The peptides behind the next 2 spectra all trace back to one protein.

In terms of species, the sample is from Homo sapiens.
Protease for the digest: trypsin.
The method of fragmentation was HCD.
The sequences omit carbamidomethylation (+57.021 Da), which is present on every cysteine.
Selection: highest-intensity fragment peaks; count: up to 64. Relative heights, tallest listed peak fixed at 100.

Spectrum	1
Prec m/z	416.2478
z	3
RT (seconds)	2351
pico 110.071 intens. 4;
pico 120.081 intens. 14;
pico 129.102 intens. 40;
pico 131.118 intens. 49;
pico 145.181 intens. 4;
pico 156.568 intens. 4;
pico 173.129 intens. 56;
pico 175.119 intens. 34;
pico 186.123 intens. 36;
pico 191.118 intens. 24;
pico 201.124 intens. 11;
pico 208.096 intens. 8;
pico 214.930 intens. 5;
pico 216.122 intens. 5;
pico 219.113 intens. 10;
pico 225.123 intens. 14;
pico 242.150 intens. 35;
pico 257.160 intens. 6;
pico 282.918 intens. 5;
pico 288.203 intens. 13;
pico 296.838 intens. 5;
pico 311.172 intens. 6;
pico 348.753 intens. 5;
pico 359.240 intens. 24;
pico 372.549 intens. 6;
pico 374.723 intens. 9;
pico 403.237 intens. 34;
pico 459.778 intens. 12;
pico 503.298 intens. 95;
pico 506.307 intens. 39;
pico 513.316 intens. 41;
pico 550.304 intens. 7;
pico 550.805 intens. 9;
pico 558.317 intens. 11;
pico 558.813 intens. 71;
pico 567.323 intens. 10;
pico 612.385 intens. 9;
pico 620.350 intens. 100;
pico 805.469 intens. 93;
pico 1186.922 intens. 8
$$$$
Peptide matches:
1) LQSLGKNFALR	very strong, 99%
Peak identities:
  120.081 imm. F
  173.129 SL-CO internal
  175.119 y1
  186.123 GK internal
  191.118 FA-CO internal
  201.124 SL internal
  219.113 FA internal
  225.123 b2-NH3
  242.150 b2
  288.203 y2
  311.172 b3-H2O
  359.240 y3
  374.723 y6(2+)
  403.237 y7(2+)
  459.778 y8(2+)
  503.298 y9(2+)
  506.307 y4
  558.317 y10-H2O(2+)
  558.813 y10-NH3(2+)
  567.323 y10(2+)
  620.350 y5
  805.469 y7

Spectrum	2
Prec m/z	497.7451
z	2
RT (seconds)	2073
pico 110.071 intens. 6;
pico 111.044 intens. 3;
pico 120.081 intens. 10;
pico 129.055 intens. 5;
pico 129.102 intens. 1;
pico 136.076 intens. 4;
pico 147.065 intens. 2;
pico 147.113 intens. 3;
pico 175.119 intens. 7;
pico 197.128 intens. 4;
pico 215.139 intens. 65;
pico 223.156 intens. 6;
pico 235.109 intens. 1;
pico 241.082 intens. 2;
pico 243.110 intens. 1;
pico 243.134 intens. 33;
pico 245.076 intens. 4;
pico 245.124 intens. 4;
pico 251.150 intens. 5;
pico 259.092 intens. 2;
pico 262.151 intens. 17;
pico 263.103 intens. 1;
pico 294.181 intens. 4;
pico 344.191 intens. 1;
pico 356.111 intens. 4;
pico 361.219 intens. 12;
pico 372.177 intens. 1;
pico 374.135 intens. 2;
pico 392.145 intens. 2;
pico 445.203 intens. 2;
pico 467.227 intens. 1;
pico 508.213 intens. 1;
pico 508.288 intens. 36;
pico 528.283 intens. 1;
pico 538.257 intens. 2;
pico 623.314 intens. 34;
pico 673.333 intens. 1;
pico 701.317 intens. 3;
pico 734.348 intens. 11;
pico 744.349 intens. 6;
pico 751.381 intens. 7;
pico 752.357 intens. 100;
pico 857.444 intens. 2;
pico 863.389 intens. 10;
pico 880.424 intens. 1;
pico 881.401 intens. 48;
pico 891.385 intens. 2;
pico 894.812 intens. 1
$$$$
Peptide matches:
1) LEQ(+0.98)DFVSR	very strong, 99%
Peak identities:
  120.081 imm. F
  175.119 y1
  215.139 a2
  235.109 DF-CO internal
  241.082 EQ(+0.98)-H2O internal
  243.134 b2
  245.076 Q(+0.98)D internal
  245.124 y2-NH3
  259.092 EQ(+0.98) internal
  262.151 y2
  263.103 DF internal
  344.191 y3-NH3
  361.219 y3
  372.177 b3
  392.145 Q(+0.98)DF internal
  508.288 y4
  623.314 y5
  734.348 y6-H2O
  752.357 y6
  863.389 y7-H2O
  881.401 y7

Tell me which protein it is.
DNA excision repair protein ERCC-1 (ERCC1, P07992).

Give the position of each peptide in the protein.
LQSLGKNFALR (157-167), LEQDFVSR (227-234).

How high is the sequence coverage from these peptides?
Together they cover 19 out of 297 residues (6%).